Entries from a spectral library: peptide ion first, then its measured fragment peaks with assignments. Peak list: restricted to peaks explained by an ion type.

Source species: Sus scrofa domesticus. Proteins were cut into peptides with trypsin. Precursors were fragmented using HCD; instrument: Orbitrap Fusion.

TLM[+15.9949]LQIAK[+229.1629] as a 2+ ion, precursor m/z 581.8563
101.071 : 58 Imm-Q, 187.144 : 350 a2, 197.128 : 80 b2-H2O, 214.155 : 64 LQ-CO internal, 215.139 : 191 b2, 230.170 : 783 whole tag,
233.131 : 305 LM[+15.9949]-CO internal, 242.150 : 67 LQ internal, 261.126 : 166 LM[+15.9949] internal, 298.176 : 95 b3-CH4SO, 362.174 : 252 b3, 376.275 : 620 y1,
389.185 : 166 M[+15.9949]LQ internal, 447.312 : 999 y2, 560.396 : 671 y3, 670.443 : 43 y4-H2O, 671.427 : 187 y4-NH3, 688.454 : 395 y4,
801.538 : 274 y5, 884.570 : 84 y6-CH4SO
Posterior probability: 99%

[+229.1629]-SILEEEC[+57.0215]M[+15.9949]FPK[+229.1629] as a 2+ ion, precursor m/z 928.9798
230.170 : 636 whole tag, 289.207 : 61 a1, 317.202 : 274 b1, 376.275 : 157 y1, 402.291 : 110 a2, 430.286 : 251 b2,
473.328 : 667 y2, 543.370 : 210 b3, 620.396 : 94 y3, 672.412 : 199 b4, 703.434 : 72 y4-CH4SO, 801.454 : 153 b5,
863.464 : 73 y5-CH4SO, 896.980 : 999 prec-CH4SO++, 992.504 : 61 y6-CH4SO, 993.502 : 63 y6-CH4SO isotope, 1062.532 : 62 a7, 1090.527 : 127 b7,
1121.553 : 61 y7-CH4SO, 1173.562 : 90 b8-CH4SO, 1320.629 : 80 b9-CH4SO
Posterior probability: 98%

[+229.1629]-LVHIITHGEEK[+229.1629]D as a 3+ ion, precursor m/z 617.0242
110.071 : 875 Imm-H, 195.087 : 101 HG internal, 230.170 : 961 whole tag, 239.114 : 145 TH internal, 290.194 : 546 b3++, 343.254 : 240 b1,
346.736 : 212 b4++, 442.322 : 531 b2, 444.797 : 129 b6-H2O++, 472.237 : 273 y6++, 491.303 : 151 y2, 551.386 : 129 a3,
579.381 : 999 b3, 620.345 : 163 y3, 692.465 : 373 b4, 749.388 : 131 y4, 805.549 : 181 b5, 806.409 : 913 y5,
888.586 : 111 b6-H2O, 943.466 : 234 y6, 1044.513 : 153 y7
Posterior probability: 99%